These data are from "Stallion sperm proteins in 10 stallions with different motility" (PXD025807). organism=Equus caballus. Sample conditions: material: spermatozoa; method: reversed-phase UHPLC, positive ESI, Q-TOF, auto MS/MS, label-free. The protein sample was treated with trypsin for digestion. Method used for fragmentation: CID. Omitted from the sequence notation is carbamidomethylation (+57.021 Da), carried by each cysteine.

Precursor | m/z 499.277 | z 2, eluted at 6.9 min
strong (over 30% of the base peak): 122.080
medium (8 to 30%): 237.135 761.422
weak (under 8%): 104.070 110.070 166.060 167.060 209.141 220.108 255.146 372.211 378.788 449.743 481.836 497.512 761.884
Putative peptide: VHPVSTMVK (90%)
Formula: C44H76N12O12S | Monoisotopic mass: 996.5426 Da | Cleavages seen: 2 of 8 | Residues the ladder does not order: P3-K9
Fragment annotation: 110.07 [immonium H], 209.14 [a(2)], 237.14 [b(2)], 372.21 [y(7)-H2O++], 449.74 [y(8)++], 761.42 [y(7)]